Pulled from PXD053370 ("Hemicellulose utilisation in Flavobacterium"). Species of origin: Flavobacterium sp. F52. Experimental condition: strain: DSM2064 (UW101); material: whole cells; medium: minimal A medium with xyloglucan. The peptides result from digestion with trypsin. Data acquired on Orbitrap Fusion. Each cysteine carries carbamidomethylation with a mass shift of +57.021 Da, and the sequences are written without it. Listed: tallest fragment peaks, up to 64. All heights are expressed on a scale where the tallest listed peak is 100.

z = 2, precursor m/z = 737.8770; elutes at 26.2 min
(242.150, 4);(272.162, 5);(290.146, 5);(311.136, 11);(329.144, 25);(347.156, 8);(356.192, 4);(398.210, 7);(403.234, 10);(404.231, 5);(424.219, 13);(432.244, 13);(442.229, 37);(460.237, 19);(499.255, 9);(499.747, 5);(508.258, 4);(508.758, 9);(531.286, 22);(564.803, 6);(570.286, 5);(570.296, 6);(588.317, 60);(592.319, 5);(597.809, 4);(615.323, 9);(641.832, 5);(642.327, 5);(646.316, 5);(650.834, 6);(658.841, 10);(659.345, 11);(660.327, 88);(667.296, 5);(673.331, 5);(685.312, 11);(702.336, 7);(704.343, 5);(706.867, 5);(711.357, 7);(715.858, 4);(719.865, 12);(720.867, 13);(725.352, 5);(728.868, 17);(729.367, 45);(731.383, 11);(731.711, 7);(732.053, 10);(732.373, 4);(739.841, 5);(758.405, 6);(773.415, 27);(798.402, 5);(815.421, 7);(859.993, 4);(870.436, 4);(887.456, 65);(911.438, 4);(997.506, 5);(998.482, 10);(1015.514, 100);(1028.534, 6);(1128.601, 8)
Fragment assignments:
y2 +DR	290.146
y3 +I	403.234
y4 +Q	531.286
y5 +E	660.327
y6 +I	773.415
y7 +N	887.456
y8 +Q	1015.514
y8²⁺	508.258
y9 +I	1128.601
y9²⁺	564.803
y10²⁺ +T	615.323
y11²⁺ +S	658.841
b4	347.156
b5 +I	460.237
b7 +QN	702.336
b8 +I	815.421
y5-H2O	642.327
y7-NH3	870.436
y8-H2O	997.506
y8-NH3	998.482
y8-H2O²⁺	499.255
y8-NH3²⁺	499.747
b4-H2O	329.144
b5-H2O	442.229
b6-H2O	570.286
b7-NH3	685.312
b8-NH3	798.402
a5	432.244
precursor-H2O²⁺	728.868
precursor-NH3²⁺	729.367
int(IQ)	242.150
int(IQN)	356.192
y11²⁺ M+1	659.345
Proposed peptide: GTSTIQNIEQIDR, 99%
Mods: none; Formula: C60H103N19O24; Theoretical neutral mass: 1473.7423 Da; Explained intensity: 70%; Cleavages seen: 10 of 12; Residues whose order the peaks leave open: G1-T2, D12-R13